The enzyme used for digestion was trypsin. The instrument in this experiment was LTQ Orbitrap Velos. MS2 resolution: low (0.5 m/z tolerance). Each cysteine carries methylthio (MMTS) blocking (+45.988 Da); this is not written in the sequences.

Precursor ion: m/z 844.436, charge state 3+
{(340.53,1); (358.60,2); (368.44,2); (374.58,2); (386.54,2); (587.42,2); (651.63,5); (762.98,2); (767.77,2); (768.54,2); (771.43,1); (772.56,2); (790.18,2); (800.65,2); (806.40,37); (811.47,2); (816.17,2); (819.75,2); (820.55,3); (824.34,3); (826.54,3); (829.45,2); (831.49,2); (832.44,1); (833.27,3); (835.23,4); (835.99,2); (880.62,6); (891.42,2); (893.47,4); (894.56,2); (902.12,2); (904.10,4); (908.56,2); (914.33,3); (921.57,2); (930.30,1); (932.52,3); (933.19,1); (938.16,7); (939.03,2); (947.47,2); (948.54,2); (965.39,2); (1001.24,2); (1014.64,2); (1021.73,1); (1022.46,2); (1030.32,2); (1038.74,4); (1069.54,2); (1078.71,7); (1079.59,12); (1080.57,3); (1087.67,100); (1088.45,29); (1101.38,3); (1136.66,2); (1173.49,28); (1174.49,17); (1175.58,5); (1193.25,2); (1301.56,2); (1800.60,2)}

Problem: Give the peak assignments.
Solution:
* 767.77 = y14(2+)
* 824.34 = y15(2+) +L
* 880.62 = y16(2+) +L
* 587.42 = y16(3+)
* 938.16 = y17(2+) +D
* 1087.67 = y20(2+) +PSD
* 806.40 = y23(3+) +GGK
* 1069.54 = b11
* 1022.46 = b20(2+)
* 1079.59 = b21(2+) +D
* 1136.66 = b22(2+) +N
* 1193.25 = b23(2+) +L
* 1078.71 = y20-H2O(2+)

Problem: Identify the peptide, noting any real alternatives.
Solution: DGGKPSDDLLAAINRDFGSLDNLK [very likely, 90%]